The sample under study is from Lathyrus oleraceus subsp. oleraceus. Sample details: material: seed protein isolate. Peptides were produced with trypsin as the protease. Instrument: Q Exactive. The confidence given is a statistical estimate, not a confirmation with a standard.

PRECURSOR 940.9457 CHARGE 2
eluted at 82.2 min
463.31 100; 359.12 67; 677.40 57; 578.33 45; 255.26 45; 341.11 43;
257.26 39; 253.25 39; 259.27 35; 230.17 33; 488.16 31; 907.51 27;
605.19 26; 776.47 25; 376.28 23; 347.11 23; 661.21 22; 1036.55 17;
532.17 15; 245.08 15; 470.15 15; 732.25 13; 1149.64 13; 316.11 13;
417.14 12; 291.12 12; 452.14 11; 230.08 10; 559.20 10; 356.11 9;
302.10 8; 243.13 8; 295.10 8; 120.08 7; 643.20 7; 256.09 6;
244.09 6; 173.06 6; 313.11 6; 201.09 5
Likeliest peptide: (ac)-MEGGDEALEMVVDSK(tmt)
Conf.: 99%
Competing matches: nothing close
Modifications: acetylation on the N-terminus and a TMT 6/10/11-plex tag on K15 | Monoisotopic mass: 1879.8746 Da | Error: +1.2 ppm | Matched intensity: 60% | Cleavages seen: 11 of 14 | Protein match: Nascent polypeptide-associated complex subunit alpha-like UBA domain-containing protein (KIW84_014436, A0A9D5GZB1) | Position in protein: 1-15 | Order not fixed by the main ion series: M1-G4
Ion assignments: 463.31 -> y2; 359.12 -> int. EGGD; 677.40 -> y4; 578.33 -> y3; 230.17 -> tag ion; 907.51 -> y6; 776.47 -> y5; 376.28 -> y1; 661.21 -> b6; 1036.55 -> y7; 532.17 -> b5; 245.08 -> int. DE; 732.25 -> b7; 1149.64 -> y8; 316.11 -> int. DEA; 417.14 -> b4; 230.08 -> int. GGD; 302.10 -> int. GDE; 243.13 -> int. LE; 643.20 -> b6-H2O; 244.09 -> int. EGG; 173.06 -> int. GD; 201.09 -> int. EA